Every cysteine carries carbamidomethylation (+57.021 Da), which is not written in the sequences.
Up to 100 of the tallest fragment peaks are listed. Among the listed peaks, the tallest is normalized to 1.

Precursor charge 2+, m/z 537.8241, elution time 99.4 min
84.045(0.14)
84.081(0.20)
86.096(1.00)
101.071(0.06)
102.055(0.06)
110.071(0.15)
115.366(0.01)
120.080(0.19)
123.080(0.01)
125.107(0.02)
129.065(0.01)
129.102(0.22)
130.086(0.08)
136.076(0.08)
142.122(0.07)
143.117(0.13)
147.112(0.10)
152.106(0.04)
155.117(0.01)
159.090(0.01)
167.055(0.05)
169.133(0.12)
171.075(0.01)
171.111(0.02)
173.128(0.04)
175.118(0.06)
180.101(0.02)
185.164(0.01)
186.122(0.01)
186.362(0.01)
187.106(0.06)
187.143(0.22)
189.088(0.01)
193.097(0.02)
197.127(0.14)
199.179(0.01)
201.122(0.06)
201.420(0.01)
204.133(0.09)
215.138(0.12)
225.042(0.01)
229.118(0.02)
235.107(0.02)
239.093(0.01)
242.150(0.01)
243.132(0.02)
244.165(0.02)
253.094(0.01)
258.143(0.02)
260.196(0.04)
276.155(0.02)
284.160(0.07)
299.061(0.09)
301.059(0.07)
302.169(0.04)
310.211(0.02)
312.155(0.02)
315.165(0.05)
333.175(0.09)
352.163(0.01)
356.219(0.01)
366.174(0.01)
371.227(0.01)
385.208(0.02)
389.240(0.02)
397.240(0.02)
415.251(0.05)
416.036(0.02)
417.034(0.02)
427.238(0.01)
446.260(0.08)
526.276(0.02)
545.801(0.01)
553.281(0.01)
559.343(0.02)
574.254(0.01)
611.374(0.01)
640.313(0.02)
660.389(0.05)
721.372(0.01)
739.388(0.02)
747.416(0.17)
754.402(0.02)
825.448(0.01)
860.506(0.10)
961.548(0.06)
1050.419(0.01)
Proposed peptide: LTLSTLIEGK [0.99]
Modified residues: none
Monoisotopic mass: 1073.6332 Da
Share of listed intensity explained: 66%
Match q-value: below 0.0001
Residues whose order the peaks leave open: none
Peak assignments:
mz,ion
86.096,imm(L/I)
187.143,a2
129.102,y1-18
84.081,imm(K-17)
747.416,y7
84.045,imm(E-18)
197.127,b2-18
215.138,b2
860.506,y8
147.112,y1
333.175,y3
204.133,y2
446.260,y4
130.086,y1-17
284.160,int. TLS-18
102.055,imm(E)
187.106,y2-17
961.548,y9
201.122,int. LS
315.165,y3-18
415.251,b4
660.389,y6
302.169,int. TLS
173.128,int. LS-28
310.211,b3-18
559.343,y5
397.240,b4-18
243.132,int. IE
186.122,y2-18
171.075,int. ST-18
611.374,b6-18
189.088,int. ST
356.219,int. LIE

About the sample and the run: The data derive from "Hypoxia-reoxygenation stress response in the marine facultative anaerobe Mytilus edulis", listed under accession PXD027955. The specimen is from Mytilus edulis. The digest was prepared with trypsin. MS used: Q Exactive.